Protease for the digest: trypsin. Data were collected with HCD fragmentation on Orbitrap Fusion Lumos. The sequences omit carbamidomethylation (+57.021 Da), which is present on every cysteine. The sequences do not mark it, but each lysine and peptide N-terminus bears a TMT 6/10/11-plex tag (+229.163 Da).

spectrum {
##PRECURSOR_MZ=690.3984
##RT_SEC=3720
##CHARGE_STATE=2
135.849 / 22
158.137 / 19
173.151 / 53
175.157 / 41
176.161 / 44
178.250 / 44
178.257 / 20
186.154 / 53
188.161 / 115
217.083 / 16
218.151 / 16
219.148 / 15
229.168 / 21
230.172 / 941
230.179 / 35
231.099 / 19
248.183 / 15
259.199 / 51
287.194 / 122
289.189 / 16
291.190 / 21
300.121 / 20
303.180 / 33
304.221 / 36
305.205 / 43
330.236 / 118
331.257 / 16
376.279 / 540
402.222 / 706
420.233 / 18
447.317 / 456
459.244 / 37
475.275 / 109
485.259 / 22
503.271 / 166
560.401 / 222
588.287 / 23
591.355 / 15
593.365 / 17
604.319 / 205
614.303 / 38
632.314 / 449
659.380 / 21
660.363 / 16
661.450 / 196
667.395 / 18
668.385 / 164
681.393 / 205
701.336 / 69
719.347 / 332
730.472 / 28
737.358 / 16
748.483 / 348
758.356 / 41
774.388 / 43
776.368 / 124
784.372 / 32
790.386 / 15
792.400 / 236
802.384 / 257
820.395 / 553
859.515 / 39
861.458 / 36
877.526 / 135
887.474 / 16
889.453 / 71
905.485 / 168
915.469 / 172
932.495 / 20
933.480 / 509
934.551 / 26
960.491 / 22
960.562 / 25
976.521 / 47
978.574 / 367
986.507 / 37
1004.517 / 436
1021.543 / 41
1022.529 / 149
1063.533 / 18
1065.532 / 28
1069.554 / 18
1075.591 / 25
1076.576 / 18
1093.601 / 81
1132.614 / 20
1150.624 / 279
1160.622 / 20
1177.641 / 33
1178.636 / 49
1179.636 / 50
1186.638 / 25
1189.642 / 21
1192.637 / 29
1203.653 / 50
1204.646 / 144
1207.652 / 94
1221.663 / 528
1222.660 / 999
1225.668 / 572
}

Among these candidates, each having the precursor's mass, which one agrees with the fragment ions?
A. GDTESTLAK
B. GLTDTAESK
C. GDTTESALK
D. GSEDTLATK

A, that is, GDTESTLAK. Ion matches (b and y): 16 for A, 4 for B, 11 for C and 8 for D.

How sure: 99%
Interpreted peaks: 217.083: int. DT; 230.172: tag ion; 231.099: int. TE; 259.199: a1; 287.194: b1; 376.279: y1; 402.222: b2; 447.317: y2; 475.275: a3; 485.259: b3-H2O; 503.271: b3; 560.401: y3; 604.319: a4; 614.303: b4-H2O; 632.314: b4; 661.450: y4; 681.393: prec-H2O^2+; 701.336: b5-H2O; 719.347: b5; 730.472: y5-H2O; 748.483: y5; 792.400: a6; 802.384: b6-H2O; 820.395: b6; 859.515: y6-H2O; 877.526: y6; 905.485: a7; 915.469: b7-H2O; 933.480: b7; 960.562: y7-H2O; 976.521: a8; 978.574: y7; 986.507: b8-H2O; 1004.517: b8; 1075.591: y8-H2O; 1076.576: y8-NH3; 1093.601: y8